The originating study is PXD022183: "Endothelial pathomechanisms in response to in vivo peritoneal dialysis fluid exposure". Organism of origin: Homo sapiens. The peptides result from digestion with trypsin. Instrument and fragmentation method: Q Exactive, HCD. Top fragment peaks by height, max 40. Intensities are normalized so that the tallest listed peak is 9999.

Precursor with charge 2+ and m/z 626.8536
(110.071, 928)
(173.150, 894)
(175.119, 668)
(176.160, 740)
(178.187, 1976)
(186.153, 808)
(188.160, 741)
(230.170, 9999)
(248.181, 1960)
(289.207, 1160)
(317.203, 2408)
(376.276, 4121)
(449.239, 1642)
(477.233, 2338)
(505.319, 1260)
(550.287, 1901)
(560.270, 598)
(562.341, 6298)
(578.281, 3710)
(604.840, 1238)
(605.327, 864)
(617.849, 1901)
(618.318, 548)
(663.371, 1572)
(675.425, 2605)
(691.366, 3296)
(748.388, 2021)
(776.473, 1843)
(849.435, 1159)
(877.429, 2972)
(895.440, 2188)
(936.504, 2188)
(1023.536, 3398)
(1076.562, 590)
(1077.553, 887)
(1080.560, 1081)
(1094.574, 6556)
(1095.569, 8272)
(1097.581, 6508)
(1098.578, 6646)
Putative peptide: (tmt)-SC(cam)TLGEK(tmt) 99%
Modifications: a TMT 6/10/11-plex tag on the N-terminus, carbamidomethylation on C2 and a TMT 6/10/11-plex tag on K7; Calculated mass: 1251.6899 Da; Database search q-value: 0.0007; Source protein: Fatty acid-binding protein 5 (FABP5, Q01469); Position in protein: 66-72; Neutral mass: 1251.693 Da; Residues whose order the peaks leave open: none
Peak annotations:
(110.071, 928) ?
(173.150, 894) ?
(175.119, 668) ?
(176.160, 740) ?
(178.187, 1976) ?
(186.153, 808) ?
(188.160, 741) ?
(230.170, 9999) intact tag
(248.181, 1960) ?
(289.207, 1160) a1
(317.203, 2408) b1
(376.276, 4121) y1
(449.239, 1642) a2
(477.233, 2338) b2
(505.319, 1260) y2
(550.287, 1901) a3
(560.270, 598) b3-H2O
(562.341, 6298) y3
(578.281, 3710) b3
(604.840, 1238) ?
(605.327, 864) ?
(617.849, 1901) parent-H2O(2+)
(618.318, 548) ?
(663.371, 1572) a4
(675.425, 2605) y4
(691.366, 3296) b4
(748.388, 2021) b5
(776.473, 1843) y5
(849.435, 1159) a6
(877.429, 2972) b6
(895.440, 2188) ?
(936.504, 2188) y6
(1023.536, 3398) ?
(1076.562, 590) ?
(1077.553, 887) ?
(1080.560, 1081) ?
(1094.574, 6556) ?
(1095.569, 8272) ?
(1097.581, 6508) ?
(1098.578, 6646) ?